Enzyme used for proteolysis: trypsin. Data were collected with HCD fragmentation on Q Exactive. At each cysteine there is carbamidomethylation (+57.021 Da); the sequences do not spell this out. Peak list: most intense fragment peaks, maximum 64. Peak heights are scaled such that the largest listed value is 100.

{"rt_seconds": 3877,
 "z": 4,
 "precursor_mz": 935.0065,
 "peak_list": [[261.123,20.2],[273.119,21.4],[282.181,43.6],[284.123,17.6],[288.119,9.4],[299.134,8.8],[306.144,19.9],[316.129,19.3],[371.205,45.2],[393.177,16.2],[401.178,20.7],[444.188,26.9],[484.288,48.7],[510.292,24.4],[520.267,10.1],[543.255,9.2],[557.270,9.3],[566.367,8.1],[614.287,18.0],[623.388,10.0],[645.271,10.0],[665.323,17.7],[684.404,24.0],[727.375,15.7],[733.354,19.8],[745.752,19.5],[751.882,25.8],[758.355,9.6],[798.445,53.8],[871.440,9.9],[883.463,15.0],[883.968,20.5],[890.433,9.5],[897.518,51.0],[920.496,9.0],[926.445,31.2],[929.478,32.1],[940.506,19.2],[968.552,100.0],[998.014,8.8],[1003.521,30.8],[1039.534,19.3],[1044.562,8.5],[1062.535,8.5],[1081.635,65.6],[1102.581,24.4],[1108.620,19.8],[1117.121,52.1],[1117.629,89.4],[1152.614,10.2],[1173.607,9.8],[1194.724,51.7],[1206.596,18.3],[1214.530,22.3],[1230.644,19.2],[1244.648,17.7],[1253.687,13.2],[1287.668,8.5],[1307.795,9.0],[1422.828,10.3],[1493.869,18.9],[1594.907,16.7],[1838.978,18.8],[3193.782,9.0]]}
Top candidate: AYSSGKPALGVGPGNTPVIIDDTADIKMAVNSIIHSK (high)
Modified residues: none
Monoisotopic mass: 3735.9506 Da
Precursor error: +12.4 ppm
Bond coverage: 9 of 36
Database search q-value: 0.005
Neutral mass: 3735.997 Da
Termini: one end was not made by the enzyme
Explained peaks: internal-GNT 273.119; internal-PAL 282.181; internal-DTA 288.119; y3 371.205; y4 484.288; y6 684.404; y7 798.445; b19^2+ 883.968; y8 897.518; y17^2+ 929.478; b20^2+ 940.506; y9 968.552; b21^2+ 998.014